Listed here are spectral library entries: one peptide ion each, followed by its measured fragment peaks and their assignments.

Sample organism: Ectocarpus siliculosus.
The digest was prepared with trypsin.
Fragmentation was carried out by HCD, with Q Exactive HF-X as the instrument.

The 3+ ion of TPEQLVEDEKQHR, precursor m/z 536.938
299.061 999
727.447 941
503.255 845 = y12+++
136.076 842
129.103 508
416.038 476
445.759 455
364.225 394
199.108 374 = b2
175.119 358 = y1
632.820 349 = y10-NH3++
705.853 342 = y11++
349.191 321 = y5++
171.113 313 = a2
340.185 300 = y5-H2O++
167.056 292
185.129 275
440.238 248 = y3
577.303 237 = y9++
697.357 236 = y11-H2O++ isotope
641.331 236 = y10++
941.443 235 = y7
520.761 219 = y8++
890.514 210
227.102 203
528.763 201
301.060 198
754.377 186 = y12++
504.107 178
360.028 173
312.177 172 = y2
282.052 172
147.113 170
696.849 169 = y11-H2O++
215.134 167
281.051 160
380.004 159
415.038 156
471.224 156 = y7++
157.134 151
660.333 150
355.162 149 = int. PEQ
497.583 147
240.095 145
187.107 138
159.112 129
1040.508 123 = y8
149.045 121
812.397 121 = y6
379.000 116
258.107 115
353.183 114
528.265 109
462.217 109 = y7-H2O++
468.242 104 = int. PEQL
480.693 100
456.203 99 = b4
359.024 99
242.148 97
130.085 94
568.318 94
198.972 92
417.030 91
349.688 91
Confidence in the match: very high